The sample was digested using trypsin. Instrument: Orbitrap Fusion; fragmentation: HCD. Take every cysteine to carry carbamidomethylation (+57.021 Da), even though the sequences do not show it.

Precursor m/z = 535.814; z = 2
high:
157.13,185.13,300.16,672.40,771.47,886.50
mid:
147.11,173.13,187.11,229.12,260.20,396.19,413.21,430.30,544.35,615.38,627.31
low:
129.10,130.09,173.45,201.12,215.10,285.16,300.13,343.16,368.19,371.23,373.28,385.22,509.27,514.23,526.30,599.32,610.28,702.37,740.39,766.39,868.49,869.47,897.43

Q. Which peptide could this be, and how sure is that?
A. AIDVGANGLIK
Confidence: 99%

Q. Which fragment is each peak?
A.
147.11: y1
260.20: y2
373.28: y3
430.30: y4
544.35: y5
615.38: y6
672.40: y7
771.47: y8
886.50: y9
185.13: b2
300.16: b3
129.10: y1-H2O
130.09: y1-NH3
868.49: y9-H2O
869.47: y9-NH3
509.27: b6-H2O
157.13: a2
187.11: int(DV-CO)
201.12: int(ID-CO)
215.10: int(DV)
229.12: int(ID)
285.16: int(NGL)
300.13: int(GANG)
343.16: int(DVGA)